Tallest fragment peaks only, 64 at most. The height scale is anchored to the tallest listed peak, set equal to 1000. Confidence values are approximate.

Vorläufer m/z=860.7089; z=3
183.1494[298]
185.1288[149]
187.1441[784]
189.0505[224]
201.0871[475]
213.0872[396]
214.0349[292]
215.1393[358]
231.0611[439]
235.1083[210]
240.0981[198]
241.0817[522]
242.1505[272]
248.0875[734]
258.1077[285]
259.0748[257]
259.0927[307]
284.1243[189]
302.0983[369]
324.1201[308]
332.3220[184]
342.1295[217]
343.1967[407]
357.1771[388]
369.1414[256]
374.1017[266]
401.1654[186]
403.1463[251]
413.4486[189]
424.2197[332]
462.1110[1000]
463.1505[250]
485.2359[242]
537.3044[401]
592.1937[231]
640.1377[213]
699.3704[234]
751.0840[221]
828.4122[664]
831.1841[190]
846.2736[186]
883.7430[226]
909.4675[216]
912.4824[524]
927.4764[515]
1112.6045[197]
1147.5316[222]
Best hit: TLQVEQEVLAEM[Oxidation]DEAAEEETAND
Estimated confidence: very likely, 90%
Chemical formula: C104H166N26O48S
Calculated mass: 2579.1069 Da
Intensity explained: 39%
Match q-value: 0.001
Organism: Chlorobaculum tepidum
Measured neutral mass: 2579.105 Da
Residues the ladder does not order: T1-L2, V4-Q6, L9-A21, N22-D23
Annotation: 248.0875 y_2, 215.1393 b_2, 343.1967 b_3, 699.3704 b_6, 828.4122 b_7, 927.4764 b_8, 231.0611 y_2-NH3, 302.0983 y_3-NH3, 403.1463 y_4-NH3, 909.4675 b_8-H2O, 187.1441 a_2, 357.1771 QVE internal, 401.1654 EAAE internal, 463.1505 AEM[Oxidation]D internal, 485.2359 QVEQ internal

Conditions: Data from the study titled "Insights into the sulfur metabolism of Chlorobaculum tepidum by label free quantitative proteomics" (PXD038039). The sample originates from Chlorobaculum tepidum TLS. Proteins were cut into peptides with trypsin. Spectra were acquired by HCD fragmentation.